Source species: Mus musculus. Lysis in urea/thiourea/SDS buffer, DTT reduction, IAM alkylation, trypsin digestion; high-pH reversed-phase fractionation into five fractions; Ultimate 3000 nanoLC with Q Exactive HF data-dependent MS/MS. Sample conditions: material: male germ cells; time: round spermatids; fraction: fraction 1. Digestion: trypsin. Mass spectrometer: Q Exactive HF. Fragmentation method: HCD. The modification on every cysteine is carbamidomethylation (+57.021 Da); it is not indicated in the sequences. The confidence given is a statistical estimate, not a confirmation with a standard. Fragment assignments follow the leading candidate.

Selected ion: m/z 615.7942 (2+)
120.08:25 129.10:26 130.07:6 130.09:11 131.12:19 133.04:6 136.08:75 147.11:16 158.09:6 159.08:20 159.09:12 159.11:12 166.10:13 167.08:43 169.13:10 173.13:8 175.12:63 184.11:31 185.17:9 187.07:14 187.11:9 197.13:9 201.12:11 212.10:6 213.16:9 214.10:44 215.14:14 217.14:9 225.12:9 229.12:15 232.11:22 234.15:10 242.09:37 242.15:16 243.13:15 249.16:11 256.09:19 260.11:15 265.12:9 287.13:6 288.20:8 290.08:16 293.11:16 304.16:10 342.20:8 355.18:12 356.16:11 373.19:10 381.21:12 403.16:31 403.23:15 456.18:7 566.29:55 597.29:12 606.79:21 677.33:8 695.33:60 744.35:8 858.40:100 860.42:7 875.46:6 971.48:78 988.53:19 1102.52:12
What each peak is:
175.12 → y1
304.16 → y2
403.23 → y3
566.29 → y4
695.33 → y5
858.40 → y6
971.48 → y7
1102.52 → y8
260.11 → b2
373.19 → b3
158.09 → y1-NH3
287.13 → y2-NH3
677.33 → y5-H2O
242.09 → b2-H2O
355.18 → b3-H2O
356.16 → b3-NH3
232.11 → a2
606.79 → prec-H2O++
201.12 → int. VE-CO
229.12 → int. VE
265.12 → int. YE-CO
293.11 → int. YE
456.18 → int. YEY
136.08 → imm(Y)
Proposed sequence: QMLYEYVER
Estimated confidence: very high
Modified residues: none
Molecular formula: C55H83N13O17S
Theoretical neutral mass: 1229.5751 Da
Intensity explained: 53%
Bond coverage: 8 of 8
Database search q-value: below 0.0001
Protein: DNA polymerase delta subunit 3 (Pold3, Q9EQ28)
Species: Mus musculus